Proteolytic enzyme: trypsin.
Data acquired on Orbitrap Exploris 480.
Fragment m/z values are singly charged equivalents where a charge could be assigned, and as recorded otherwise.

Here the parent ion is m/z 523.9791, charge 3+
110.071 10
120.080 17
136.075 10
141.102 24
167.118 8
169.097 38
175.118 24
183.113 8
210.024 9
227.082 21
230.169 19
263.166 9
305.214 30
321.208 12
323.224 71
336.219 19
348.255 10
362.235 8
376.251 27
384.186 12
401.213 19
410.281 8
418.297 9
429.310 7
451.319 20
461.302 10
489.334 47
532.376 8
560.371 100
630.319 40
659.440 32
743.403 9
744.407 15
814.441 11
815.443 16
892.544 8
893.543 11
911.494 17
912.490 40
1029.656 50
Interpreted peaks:
| m/z | ion |
|---|---|
| 175.118 | y1 +R |
| 401.213 | y3 +PE |
| 630.319 | y5 +TQ |
| 743.403 | y6 +I |
| 814.441 | y7 +A |
| 911.494 | y8 +P |
| 376.251 | b1 +[+304.2071]-A |
| 489.334 | b2 +L |
| 560.371 | b3 +A |
| 659.440 | b4 +V |
| 384.186 | y3-NH3 |
| 348.255 | a1 |
| 532.376 | a3 |
| 141.102 | internal-PA-CO |
| 169.097 | internal-PA |
| 305.214 | whole tag |
First choice: [+304.2071]-ALAVPAITQPER (prob. 0.99)
PTMs: a TMTpro tag on the N-terminus
Precursor error: -3.6 ppm
Cleavages seen: 9 of 11
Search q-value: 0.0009
Neutral mass: 1568.915 Da
Residues the ladder does not order: T8-Q9, P10-E11